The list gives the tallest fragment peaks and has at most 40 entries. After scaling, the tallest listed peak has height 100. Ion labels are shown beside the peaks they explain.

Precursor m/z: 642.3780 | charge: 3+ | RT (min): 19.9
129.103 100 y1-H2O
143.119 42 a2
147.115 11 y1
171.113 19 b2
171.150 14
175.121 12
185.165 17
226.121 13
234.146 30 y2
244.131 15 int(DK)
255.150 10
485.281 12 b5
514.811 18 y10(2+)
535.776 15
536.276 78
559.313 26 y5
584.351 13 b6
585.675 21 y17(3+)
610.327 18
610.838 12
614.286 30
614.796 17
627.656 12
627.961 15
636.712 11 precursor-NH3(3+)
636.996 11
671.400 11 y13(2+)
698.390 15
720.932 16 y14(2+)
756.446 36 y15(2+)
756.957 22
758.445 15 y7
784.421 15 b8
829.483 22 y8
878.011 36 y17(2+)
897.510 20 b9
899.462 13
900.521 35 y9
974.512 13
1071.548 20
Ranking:
  AVDKAVEAIKAAAKPVESK 99%
Modifications: none; Elemental formula: C85H149N23O27; Calculated mass: 1924.0993 Da; Mass error: +6.7 ppm; Share of listed intensity explained: 60%; Bonds covered: 12 of 18

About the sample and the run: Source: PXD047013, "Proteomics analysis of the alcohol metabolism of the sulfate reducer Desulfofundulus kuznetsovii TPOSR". The biological source of the sample is Desulfofundulus sp. TPOSR. Cell pellets sonicated in Tris-HCl, reduced (DTT), denatured (urea), alkylated (acrylamide), protein aggregation capture on magnetic beads, trypsin digestion, C8 cleanup; nanoLC C18 50 min gradient, Orbitrap Exploris 480 MS/MS, label-free quantification. Experimental condition: strain: TPOSR (DSM 110707); genome: GCF_011393055.1; material: cells; treatment: methanol (20 mM) as electron donor; time: mid-exponential phase. Cleavage enzyme: trypsin. Fragmentation: HCD; instrument: Orbitrap Exploris 480.